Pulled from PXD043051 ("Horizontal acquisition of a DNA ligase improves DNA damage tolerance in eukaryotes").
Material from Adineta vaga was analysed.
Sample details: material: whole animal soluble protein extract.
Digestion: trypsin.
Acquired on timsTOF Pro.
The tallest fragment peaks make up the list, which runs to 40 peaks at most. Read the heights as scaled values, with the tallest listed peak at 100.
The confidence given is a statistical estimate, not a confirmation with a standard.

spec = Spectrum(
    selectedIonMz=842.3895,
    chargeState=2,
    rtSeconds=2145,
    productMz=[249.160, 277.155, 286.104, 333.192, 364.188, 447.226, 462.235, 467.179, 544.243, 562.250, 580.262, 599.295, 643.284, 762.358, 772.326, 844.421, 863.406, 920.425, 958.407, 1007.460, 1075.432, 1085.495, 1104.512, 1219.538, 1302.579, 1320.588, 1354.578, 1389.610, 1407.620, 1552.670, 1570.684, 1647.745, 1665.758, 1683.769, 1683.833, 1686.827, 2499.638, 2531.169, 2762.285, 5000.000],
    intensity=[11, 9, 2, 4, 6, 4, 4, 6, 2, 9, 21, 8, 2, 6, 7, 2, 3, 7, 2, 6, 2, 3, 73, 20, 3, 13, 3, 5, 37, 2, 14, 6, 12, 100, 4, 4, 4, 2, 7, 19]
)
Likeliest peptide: LYSTDPSGTYHEWK
ID confidence: secure, 99%
Elemental formula: C77H106N18O25
Precursor mass error: +4.0 ppm
Matched intensity: 82%
Bond coverage: 12 of 13
Measured neutral mass: 1682.764 Da
Residues whose order the peaks leave open: W13-K14
Explained peaks:
1683.769 precursor
1104.512 y9
1407.620 y12
580.262 b5
1219.538 y10
1570.684 y13
1320.588 y11
249.160 a2
277.155 b2
562.250 b5-H2O
599.295 y4
920.425 y7
1007.460 y8
364.188 b3
467.179 int(YSTD)
762.358 y5
1389.610 y12-H2O
462.235 y3
447.226 b4-H2O
333.192 y2
863.406 y6
1302.579 y11-H2O
643.284 int(PSGTYH)
1552.670 y13-H2O
544.243 y9-NH3 2+